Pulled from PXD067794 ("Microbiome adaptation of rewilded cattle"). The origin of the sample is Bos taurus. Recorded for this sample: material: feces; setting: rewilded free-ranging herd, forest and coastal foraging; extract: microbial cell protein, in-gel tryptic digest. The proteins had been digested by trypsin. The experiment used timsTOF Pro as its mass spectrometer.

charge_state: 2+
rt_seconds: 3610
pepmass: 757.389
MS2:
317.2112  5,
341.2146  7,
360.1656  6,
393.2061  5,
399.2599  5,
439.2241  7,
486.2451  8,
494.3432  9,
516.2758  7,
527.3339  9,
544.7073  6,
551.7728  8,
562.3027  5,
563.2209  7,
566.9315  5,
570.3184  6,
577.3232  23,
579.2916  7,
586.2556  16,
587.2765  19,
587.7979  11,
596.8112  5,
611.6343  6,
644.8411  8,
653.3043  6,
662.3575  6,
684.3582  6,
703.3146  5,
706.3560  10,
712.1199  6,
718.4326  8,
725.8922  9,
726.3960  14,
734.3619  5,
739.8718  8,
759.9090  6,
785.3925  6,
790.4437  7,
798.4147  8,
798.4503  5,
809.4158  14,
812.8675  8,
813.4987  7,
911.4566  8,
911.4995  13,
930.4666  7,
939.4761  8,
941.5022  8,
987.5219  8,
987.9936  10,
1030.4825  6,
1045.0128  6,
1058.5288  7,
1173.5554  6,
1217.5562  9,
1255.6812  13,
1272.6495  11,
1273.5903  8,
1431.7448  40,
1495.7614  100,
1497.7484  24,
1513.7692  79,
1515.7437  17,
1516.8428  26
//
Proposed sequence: QLVDM(+15.99)LNNYFIK [90%]
Modifications: oxidation on M5 | Chemical formula: C69H108N16O20S | Explained intensity: 25% | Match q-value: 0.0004
Assigned peaks:
* 570.32 = y(4)
* 684.36 = y(5)
* 798.41 = y(6)
* 911.50 = y(7)
* 1058.53 = y(8)
* 1173.56 = y(9)
* 587.28 = y(9)(2+)
* 1272.65 = y(10)
* 341.21 = b(3)
* 439.22 = b(4)-17
* 586.26 = b(5)-17
* 1513.77 = p